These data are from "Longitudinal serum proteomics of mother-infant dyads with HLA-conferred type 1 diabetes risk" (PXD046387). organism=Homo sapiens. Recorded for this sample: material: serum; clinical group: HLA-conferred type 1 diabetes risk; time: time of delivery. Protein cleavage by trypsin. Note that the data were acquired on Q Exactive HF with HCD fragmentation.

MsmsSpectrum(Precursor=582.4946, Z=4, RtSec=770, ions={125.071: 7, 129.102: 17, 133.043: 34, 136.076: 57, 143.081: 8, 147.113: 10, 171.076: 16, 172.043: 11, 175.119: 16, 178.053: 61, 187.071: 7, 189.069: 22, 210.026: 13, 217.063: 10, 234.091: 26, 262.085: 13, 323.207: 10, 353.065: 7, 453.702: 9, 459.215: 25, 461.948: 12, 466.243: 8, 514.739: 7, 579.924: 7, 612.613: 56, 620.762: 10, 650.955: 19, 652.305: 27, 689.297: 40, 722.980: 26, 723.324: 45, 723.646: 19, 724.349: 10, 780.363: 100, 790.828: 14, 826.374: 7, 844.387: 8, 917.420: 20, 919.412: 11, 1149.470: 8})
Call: C(cam)TDDVRPQDC(cam)YHGAGEQYR
How sure: 0.99
Other possibilities: n/a
Formula: C94H139N31O35S2
Calculated mass: 2325.9491 Da
Matched intensity: 60%
Bond coverage: 11 of 18
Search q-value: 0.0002
Observed mass: 2325.949 Da
Ions assigned:
175.119,y1
466.243,y3
652.305,y5
780.363,y7
917.420,y8
459.215,y8^2+
620.762,y10^2+
790.828,y13^2+
612.613,y15^3+
650.955,y16^3+
689.297,y17^3+
722.980,y18^3+
262.085,b2
133.043,a1
234.091,a2
187.071,internal-GE
136.076,immonium Y